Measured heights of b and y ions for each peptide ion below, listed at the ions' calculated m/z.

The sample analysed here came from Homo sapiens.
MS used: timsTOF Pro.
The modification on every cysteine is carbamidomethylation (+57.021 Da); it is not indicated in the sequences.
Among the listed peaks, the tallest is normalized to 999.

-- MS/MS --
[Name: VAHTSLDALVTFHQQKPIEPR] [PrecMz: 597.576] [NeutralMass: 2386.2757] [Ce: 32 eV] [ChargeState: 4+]
# Product m/z,Intensity,ion
272.172,837,y2+
306.179,476,y5++
401.214,697,y3+
496.251,546,b5+
498.285,999,y8++
514.298,116,y4+
554.803,953,b11++
611.351,755,y5+
640.349,639,y10++
690.873,349,y11++
724.362,325,b7+
739.446,279,y6+
740.407,360,y12++
795.400,267,b8+
832.468,314,y14++
867.505,302,y7+
908.484,662,b9+
995.563,244,y8+

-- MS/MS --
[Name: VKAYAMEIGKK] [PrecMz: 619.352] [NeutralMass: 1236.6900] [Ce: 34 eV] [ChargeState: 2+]
# Product m/z,Intensity,ion
275.208,620,y2+
299.208,494,b3+
332.229,562,y3+
445.313,999,y4+
462.271,655,b4+
533.308,310,b5+
574.356,126,y5+
793.391,299,b7+
906.475,390,b8+
963.497,115,b9+
1091.592,333,b10+

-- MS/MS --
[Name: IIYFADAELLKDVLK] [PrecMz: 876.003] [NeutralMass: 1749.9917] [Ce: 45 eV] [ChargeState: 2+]
# Product m/z,Intensity,ion
227.175,558,b2+
359.265,442,y3+
390.239,315,b3+
474.292,505,y4+
537.307,999,b4+
602.387,536,y5+
608.344,284,b5+
715.471,568,y6+
723.371,263,b6+
794.408,242,b7+
828.555,547,y7+
923.451,442,b8+
957.598,431,y8+
1028.635,221,y9+
1036.535,105,b9+
1143.662,273,y10+
1214.699,126,y11+
1361.767,116,y12+

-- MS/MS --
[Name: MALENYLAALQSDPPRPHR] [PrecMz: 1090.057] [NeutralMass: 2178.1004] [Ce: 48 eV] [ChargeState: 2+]
# Product m/z,Intensity,ion
409.231,139,y3+
445.212,131,b4+
559.254,71,b5+
662.385,97,y5+
722.318,135,b6+
759.437,319,y6+
835.402,42,b7+
906.439,46,b8+
977.476,89,b9+
1089.555,22,y9+
1090.560,999,b10+
1218.619,75,b11+
1420.678,20,b13+

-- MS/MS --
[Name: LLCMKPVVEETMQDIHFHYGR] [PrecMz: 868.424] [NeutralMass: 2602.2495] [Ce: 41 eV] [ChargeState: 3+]
# Product m/z,Intensity,ion
227.175,542,b2+
232.140,436,y2+
387.206,999,b3+
395.204,404,y3+
465.241,872,y7++
518.247,255,b4+
532.263,606,y4+
535.790,617,b9++
586.783,106,y9++
646.341,489,b5+
650.836,489,b11++
652.304,276,y10++
679.331,638,y5+
702.828,659,y11++
716.356,733,b12++
767.349,776,y12++
780.385,319,b13++
816.390,521,y6+
837.899,542,b14++
881.404,106,y14++
929.474,436,y7+
962.970,489,b16++
979.465,755,y16++
1036.504,276,b17++
1043.512,266,y17++
1044.501,298,y8+
1105.034,638,b18++
1109.033,255,y18++
1172.560,244,y9+
1189.048,510,y19++
1199.616,159,b10+
1303.600,128,y10+